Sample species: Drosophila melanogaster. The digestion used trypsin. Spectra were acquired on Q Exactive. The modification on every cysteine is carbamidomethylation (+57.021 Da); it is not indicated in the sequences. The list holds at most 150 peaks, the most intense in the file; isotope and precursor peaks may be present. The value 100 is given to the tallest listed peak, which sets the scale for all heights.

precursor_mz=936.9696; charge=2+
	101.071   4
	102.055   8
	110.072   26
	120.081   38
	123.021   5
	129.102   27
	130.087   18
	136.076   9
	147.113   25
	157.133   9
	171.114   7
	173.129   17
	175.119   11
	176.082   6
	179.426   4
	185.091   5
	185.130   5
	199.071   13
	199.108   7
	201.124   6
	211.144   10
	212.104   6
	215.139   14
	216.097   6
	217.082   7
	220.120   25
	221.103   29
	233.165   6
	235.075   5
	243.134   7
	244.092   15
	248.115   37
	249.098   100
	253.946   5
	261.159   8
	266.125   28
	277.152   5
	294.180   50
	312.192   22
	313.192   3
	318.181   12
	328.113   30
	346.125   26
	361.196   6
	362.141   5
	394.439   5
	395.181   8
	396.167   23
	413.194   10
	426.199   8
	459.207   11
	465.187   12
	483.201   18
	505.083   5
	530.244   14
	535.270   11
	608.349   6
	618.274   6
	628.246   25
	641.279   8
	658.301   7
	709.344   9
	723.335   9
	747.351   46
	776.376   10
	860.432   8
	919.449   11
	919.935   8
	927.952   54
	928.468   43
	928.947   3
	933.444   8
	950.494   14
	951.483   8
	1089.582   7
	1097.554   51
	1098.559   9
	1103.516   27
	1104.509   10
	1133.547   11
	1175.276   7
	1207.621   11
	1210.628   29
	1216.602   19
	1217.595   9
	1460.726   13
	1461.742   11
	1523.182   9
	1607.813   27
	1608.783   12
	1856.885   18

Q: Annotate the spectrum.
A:
147.113 y(1) +K
294.180 y(2) +F
608.349 y(5) +NTV
950.494 y(8) +NDL
1097.554 y(9) +F
1210.628 y(10) +I
1460.726 y(12) +SY
1607.813 y(13) +F
266.125 b(2) +QH
413.194 b(3) +F
776.376 b(6) +SYI
129.102 y(1)-H2O
130.087 y(1)-NH3
277.152 y(2)-NH3
248.115 b(2)-H2O
249.098 b(2)-NH3
395.181 b(3)-H2O
396.167 b(3)-NH3
483.201 b(4)-NH3
101.071 a(1)
927.952 precursor-H2O²⁺
928.468 precursor-NH3²⁺
173.129 internal TV-CO
201.124 internal TV
216.097 internal NT
233.165 internal IF-CO
261.159 internal IF
110.072 immonium H
120.081 immonium F
136.076 immonium Y
1098.559 y(9)+i

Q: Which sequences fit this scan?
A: QHFSYIFNDLNTVFK - 99%
Likely interfering peptide: DTELAQINELPDAWMK (2+, m/z 937.45): b(2) 217.082, b(3) 346.125, b(4) 459.207, b(5) 530.244, y(4) 535.270, b(6) 658.301, y(6) 747.351, y(7) 860.432, y(9) 1103.516, y(10) 1216.602